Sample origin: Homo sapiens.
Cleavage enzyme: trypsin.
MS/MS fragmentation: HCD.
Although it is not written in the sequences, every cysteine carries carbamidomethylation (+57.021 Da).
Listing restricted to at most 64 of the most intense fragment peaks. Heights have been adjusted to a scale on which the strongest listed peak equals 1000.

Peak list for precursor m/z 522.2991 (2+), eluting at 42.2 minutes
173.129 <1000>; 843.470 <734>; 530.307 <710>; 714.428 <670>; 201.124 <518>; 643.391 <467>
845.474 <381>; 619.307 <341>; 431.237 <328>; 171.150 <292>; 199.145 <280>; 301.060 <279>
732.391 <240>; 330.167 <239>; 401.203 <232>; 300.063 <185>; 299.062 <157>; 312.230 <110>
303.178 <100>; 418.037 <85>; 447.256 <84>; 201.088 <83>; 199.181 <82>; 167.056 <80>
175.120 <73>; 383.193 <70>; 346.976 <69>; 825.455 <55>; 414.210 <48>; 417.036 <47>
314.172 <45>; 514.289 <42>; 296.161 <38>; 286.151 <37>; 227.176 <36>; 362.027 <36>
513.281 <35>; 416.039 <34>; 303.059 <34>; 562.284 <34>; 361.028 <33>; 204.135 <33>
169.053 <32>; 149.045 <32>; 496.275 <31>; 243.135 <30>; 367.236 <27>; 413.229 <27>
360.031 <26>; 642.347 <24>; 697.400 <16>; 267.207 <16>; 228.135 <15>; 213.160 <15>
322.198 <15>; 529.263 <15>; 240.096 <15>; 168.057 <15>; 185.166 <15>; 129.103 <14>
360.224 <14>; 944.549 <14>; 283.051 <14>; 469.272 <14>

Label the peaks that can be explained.
mz,ion
175.120,y1+ +R
303.178,y2+ +Q
431.237,y3+ +Q
530.307,y4+ +V
643.391,y5+ +I
322.198,y5++
714.428,y6+ +A
843.470,y7+ +E
201.124,b2+ +SL
330.167,b3+ +E
401.203,b4+ +A
514.289,b5+ +I
286.151,y2-NH3+
413.229,y3-H2O+
414.210,y3-NH3+
697.400,y6-NH3+
825.455,y7-H2O+
383.193,b4-H2O+
496.275,b5-H2O+
173.129,a2+
185.166,IV-CO internal
201.088,EA internal
213.160,IV internal
228.135,VQ internal
243.135,LE internal
296.161,LEA-H2O internal
314.172,LEA internal

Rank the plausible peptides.
SLEAIVQQR (confidence 99%)

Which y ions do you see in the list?
y1, y2, y3, y4, y5, y6 and y7.

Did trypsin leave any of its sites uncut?
No, none.